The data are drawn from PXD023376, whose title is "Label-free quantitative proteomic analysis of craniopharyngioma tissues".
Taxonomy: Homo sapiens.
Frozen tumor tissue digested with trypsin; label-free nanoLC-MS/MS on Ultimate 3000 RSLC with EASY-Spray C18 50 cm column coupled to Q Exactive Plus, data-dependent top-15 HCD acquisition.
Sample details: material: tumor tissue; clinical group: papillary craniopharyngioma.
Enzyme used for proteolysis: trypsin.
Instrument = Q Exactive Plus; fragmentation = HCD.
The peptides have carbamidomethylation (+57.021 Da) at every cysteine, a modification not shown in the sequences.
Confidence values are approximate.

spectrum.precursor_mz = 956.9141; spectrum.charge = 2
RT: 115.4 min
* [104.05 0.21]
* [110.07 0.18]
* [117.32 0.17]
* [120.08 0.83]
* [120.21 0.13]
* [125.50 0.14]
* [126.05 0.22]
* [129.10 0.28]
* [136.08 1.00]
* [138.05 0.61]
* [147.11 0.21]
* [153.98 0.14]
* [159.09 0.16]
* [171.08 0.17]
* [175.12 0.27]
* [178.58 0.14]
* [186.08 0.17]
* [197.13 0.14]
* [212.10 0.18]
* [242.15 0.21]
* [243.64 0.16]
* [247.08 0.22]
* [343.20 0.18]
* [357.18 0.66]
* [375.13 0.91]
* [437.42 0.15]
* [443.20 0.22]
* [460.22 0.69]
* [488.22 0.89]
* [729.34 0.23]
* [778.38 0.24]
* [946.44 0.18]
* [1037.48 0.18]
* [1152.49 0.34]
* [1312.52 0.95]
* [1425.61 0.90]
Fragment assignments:
147.11 y1
778.38 y6
1037.48 y8
1152.49 y9
1312.52 y10
1425.61 y11
247.08 b2
375.13 b4
488.22 b5
129.10 y1-H2O
460.22 a5
242.15 internal-AGI
357.18 internal-DAGI
104.05 immonium M
Proposed peptide: MDAGIICDVCTCELQK [0.99]
Mods: only the fixed ones
Chemical formula: C76H129N21O28S4
Calculated monoisotopic mass: 1911.8199 Da
Precursor error: -3.3 ppm
Bonds covered: 8 of 15
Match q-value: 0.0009
Protein: Integrin beta-4 (ITGB4, P16144)
Species: Homo sapiens
Residues the ladder does not order: M1-D2, A3-G4, V9-C10, T11-Q15